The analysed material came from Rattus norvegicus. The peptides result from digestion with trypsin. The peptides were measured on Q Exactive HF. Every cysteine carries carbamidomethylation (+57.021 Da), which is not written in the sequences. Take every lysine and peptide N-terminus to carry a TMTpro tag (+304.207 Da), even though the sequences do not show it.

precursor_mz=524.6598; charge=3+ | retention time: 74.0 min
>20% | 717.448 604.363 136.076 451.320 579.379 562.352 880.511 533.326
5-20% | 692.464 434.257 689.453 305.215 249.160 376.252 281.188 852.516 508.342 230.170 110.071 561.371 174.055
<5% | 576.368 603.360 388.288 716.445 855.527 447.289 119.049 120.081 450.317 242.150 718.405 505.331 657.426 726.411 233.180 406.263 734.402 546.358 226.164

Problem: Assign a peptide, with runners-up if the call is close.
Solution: EVALYLQK
Probability: 0.99

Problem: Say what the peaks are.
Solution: 717.45: b4+; 604.36: b3+; 136.08: imm. Y; 451.32: y1+; 579.38: y2+; 562.35: y2-NH3+; 880.51: b5+; 533.33: b2+; 692.46: y3+; 434.26: b1+; 689.45: a4+; 305.22: cleaved tag; 852.52: a5+; 561.37: y2-H2O+; 576.37: a3+; 855.53: y4+; 242.15: LQ internal; 505.33: a2+; 406.26: a1+; 226.16: y1++

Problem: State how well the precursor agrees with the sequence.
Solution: Compared with the calculated m/z (524.6599), the error amounts to -0.3 ppm.

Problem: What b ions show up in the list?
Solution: b1, b2, b3, b4 and b5.